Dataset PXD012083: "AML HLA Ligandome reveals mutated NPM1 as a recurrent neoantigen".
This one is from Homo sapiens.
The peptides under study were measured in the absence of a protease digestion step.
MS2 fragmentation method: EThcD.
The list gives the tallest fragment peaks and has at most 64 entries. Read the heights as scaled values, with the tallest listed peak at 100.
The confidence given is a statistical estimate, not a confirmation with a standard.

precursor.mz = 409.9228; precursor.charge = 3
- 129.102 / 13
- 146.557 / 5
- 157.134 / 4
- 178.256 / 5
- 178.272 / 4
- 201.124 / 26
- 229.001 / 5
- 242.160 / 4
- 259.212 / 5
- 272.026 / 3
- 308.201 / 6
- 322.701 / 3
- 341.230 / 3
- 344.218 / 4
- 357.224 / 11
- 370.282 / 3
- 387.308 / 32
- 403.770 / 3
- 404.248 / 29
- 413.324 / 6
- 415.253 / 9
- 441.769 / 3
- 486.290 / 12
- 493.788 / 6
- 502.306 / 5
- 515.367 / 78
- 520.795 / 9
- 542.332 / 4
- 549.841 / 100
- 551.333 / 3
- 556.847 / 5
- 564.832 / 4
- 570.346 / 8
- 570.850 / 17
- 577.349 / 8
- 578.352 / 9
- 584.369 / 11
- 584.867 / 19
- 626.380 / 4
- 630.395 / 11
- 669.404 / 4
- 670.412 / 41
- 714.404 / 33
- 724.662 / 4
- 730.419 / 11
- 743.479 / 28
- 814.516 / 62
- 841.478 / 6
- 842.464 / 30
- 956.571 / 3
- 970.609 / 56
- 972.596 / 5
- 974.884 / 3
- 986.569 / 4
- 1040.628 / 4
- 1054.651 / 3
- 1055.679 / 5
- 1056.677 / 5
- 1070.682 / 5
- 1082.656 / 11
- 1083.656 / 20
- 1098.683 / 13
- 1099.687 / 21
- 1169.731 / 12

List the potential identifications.
KLKQDIARQK - 99%

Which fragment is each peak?
mz,ion
549.841,c9 2+
515.367,c4
814.516,c7
970.609,c8
714.404,z6
387.308,c3
842.464,z7
404.248,prec-NH3 3+
743.479,c6
1083.656,z9
129.102,y1-H2O
1098.683,c9
486.290,z4
730.419,y6
630.395,c5
415.253,z3
308.201,y5 2+
493.788,y8 2+
259.212,c2
502.306,y4
986.569,y8
542.332,z9 2+
370.282,b3
341.230,internal IAR

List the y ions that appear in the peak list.
y4, y5, y6 and y8.